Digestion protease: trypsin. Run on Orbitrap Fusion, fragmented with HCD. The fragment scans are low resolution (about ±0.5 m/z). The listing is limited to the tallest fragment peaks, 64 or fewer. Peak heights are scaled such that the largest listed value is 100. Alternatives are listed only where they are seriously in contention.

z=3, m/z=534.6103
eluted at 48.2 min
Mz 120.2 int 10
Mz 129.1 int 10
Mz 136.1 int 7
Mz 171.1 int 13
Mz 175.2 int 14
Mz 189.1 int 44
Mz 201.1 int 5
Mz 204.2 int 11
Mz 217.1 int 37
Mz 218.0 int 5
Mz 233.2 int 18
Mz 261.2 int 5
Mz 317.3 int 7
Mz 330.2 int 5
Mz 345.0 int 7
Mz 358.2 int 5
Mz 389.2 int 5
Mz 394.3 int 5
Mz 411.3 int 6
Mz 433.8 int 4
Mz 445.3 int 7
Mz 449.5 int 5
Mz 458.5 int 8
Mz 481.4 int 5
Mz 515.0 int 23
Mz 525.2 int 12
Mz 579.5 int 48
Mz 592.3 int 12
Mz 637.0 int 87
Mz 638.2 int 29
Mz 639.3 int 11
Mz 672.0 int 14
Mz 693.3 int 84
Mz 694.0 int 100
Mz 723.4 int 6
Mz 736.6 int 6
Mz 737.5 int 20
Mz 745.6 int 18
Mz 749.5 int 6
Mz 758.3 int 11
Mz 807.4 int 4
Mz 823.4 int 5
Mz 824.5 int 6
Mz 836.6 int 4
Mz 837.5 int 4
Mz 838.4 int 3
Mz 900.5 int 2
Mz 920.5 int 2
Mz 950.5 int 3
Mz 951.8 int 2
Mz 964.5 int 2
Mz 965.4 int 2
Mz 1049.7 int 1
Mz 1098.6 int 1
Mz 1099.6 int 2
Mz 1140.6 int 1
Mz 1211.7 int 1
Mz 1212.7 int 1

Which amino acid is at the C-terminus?
It is arginine (R).

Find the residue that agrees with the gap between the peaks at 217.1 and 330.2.
The distance between the peaks is 113.1, which fits the residue mass of leucine or isoleucine (L/I), 113.1.

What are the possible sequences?
1) SELDELQEEVVRR: almost certain, 99%

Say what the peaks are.
637.0 y10(2+), 693.3 y11(2+), 579.5 y9(2+), 189.1 a2, 217.1 b2, 515.0 y8(2+), 175.2 y1, 758.3 y12(2+), 458.5 y7(2+), 445.3 b4, 449.5 y7-H2O(2+), 330.2 b3, 394.3 y6(2+)

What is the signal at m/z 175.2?
The ion y1 accounts for m/z 175.2: the last residue (R), charge 1+.